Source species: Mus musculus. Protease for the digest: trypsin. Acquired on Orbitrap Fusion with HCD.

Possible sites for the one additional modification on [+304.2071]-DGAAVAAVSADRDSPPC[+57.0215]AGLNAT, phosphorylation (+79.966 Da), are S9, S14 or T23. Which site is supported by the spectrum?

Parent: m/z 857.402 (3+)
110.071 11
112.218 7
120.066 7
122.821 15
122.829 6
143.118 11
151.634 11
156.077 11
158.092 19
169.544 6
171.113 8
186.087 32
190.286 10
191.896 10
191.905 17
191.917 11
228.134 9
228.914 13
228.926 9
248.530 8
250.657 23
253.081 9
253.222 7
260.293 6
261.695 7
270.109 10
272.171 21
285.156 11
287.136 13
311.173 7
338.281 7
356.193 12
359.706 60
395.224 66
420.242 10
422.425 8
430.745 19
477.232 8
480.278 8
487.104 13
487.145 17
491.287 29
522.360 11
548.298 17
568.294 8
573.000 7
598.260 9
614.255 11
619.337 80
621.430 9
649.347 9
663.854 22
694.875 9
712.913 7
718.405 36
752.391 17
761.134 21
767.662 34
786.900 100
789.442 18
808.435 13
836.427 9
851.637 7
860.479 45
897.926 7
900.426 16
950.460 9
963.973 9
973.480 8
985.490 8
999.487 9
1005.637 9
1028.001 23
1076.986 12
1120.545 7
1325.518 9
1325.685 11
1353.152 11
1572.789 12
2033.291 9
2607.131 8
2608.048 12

The modification resides on S14; written in full, [+304.2071]-DGAAVAAVSADRDS[+79.9663]PPC[+57.0215]AGLNAT. The ions b12²⁺ at 694.875 and b13²⁺ at 752.391 fit S14 and not S9. y1 at 120.066, y9 at 900.426 and b19²⁺ at 1076.986: consistent with S14, not with T23.

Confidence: near certain
Fragment assignments:
y1 120.066
y9 900.426
b1 420.242
b3 548.298
b4 619.337
b5 718.405
b6 789.442
b7 860.479
b12²⁺ 694.875
b13²⁺ 752.391
b19²⁺ 1076.986
y3-H2O 287.136
b14-H3PO4 1572.789
b14-H3PO4²⁺ 786.900
b17-H3PO4²⁺ 963.973
b18-H3PO4²⁺ 999.487
b19-H3PO4²⁺ 1028.001
int. GLN 285.156
int. AGLN 356.193